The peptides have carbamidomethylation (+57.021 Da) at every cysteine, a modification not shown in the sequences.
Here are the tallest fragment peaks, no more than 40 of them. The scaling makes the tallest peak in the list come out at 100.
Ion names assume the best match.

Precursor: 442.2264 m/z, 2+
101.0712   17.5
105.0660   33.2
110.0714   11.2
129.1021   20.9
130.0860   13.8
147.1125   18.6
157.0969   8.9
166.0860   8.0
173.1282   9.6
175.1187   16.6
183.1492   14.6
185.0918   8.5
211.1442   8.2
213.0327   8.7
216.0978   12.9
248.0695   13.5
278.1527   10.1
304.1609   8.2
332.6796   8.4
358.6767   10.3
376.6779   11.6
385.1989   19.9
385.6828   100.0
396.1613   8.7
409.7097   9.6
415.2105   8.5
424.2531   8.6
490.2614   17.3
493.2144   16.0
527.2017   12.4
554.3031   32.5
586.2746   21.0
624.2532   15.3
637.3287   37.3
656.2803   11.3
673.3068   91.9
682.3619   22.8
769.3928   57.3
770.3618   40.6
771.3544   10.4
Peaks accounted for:
  147.11 y1
  278.15 y2
  415.21 y3
  586.27 y5
  673.31 y6
  770.36 y7
  385.68 y7(2+)
  211.14 b2
  129.10 y1-H2O
  130.09 y1-NH3
  656.28 y6-NH3
  376.68 y7-H2O(2+)
  183.15 a2
  157.10 internal-PS-CO
  185.09 internal-PS
  396.16 internal-SGNH
  493.21 internal-PSGNH
  624.25 internal-PSGNHM
  110.07 imm(H)
Interpretation: LPSGNHMK - 0.99
Protein match: Cell surface glycoprotein MUC18 (MCAM, P43121)
Measured neutral mass: 882.438 Da
Stretches of unproven order: G4-N5

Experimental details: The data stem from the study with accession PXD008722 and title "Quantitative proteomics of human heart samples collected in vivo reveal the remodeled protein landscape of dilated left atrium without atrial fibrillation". The analysed material came from Homo sapiens. Sample conditions: material: right atrium biopsy; clinical group: mitral valve regurgitation; fraction: 11. Digestion of the proteins employed trypsin. Fragmentation was carried out by HCD, with Q Exactive as the instrument.